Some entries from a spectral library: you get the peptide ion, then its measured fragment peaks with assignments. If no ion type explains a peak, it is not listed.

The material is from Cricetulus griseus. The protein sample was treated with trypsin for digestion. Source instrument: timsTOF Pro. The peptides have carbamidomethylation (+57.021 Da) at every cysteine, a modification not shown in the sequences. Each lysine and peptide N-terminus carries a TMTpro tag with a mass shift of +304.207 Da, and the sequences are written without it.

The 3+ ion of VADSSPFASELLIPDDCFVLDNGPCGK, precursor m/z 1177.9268
245.130 2 = int. PF; 451.320 1 = y1; 508.341 2 = y2; 635.212 4 = int. PDDCF; 677.377 1 = b4; 734.280 6 = int. PDDCFV; 746.409 1 = b5-18; 764.408 11 = b5;
822.446 11 = y5; 936.493 6 = y6; 949.438 4 = y14^2; 1008.534 5 = b7; 1051.514 6 = y7; 1079.567 24 = b8; 1148.584 6 = b9-18; 1164.604 4 = y8;
1166.610 8 = b9; 1262.619 1 = y20^2; 1277.630 41 = b10-18; 1295.633 33 = b10; 1408.717 100 = b11; 1493.816 1 = a12; 1503.789 3 = b12-18; 1521.820 89 = b12;
1634.899 26 = b13; 1879.857 7 = y14-18; 1897.868 58 = y14; 2010.961 11 = y15
Estimated confidence: firm